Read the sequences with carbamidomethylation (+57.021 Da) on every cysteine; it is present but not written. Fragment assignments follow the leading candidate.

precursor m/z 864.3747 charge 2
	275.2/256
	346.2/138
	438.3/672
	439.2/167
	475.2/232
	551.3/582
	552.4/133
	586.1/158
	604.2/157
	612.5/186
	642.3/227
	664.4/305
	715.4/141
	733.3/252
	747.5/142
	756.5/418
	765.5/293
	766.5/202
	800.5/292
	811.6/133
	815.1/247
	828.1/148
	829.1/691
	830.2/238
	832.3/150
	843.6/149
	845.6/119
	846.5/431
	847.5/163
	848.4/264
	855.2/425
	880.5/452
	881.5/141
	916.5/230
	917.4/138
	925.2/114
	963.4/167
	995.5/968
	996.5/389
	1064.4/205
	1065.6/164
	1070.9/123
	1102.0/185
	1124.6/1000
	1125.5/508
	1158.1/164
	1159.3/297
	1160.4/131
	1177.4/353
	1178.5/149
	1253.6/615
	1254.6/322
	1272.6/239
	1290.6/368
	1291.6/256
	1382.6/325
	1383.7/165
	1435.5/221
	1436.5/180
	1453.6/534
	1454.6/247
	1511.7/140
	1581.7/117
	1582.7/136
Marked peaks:
275.2 → y3 +GAK
438.3 → y4 +Y
551.3 → y5 +L
664.4 → y6 +L
765.5 → y7 +T
880.5 → y8 +D
995.5 → y9 +D
1124.6 → y10 +E
1253.6 → y11 +E
1382.6 → y12 +E
1511.7 → y13 +E
756.5 → y13(2+)
346.2 → b3 +SEE
475.2 → b4 +E
604.2 → b5 +E
733.3 → b6 +E
848.4 → b7 +D
963.4 → b8 +D
1064.4 → b9 +T
1177.4 → b10 +L
1290.6 → b11 +L
1453.6 → b12 +Y
1581.7 → b14 +GA
1272.6 → b11-H2O
1435.5 → b12-H2O
747.5 → y13-H2O(2+) or y7-H2O
855.2 → prec-H2O(2+)
439.2 → y4+i
552.4 → y5+i
881.5 → y8+i
996.5 → y9+i
1125.5 → y10+i
1178.5 → b10+i
1254.6 → y11+i
1291.6 → b11+i
1383.7 → y12+i
1436.5 → b12-H2O+i
1454.6 → b12+i
1582.7 → b14+i
Candidate: SEEEEEDDTLLYGAK (near certain)
Modifications: none
Molecular formula: C72H110N16O33
Theoretical neutral mass: 1726.7421 Da
Bonds covered: 12 of 14
Neutral mass: 1726.735 Da

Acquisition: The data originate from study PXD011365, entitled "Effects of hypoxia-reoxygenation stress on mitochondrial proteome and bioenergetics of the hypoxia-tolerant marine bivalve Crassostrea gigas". Sample organism: Magallana gigas. The digestion used trypsin. MS2 resolution: low (0.5 m/z tolerance).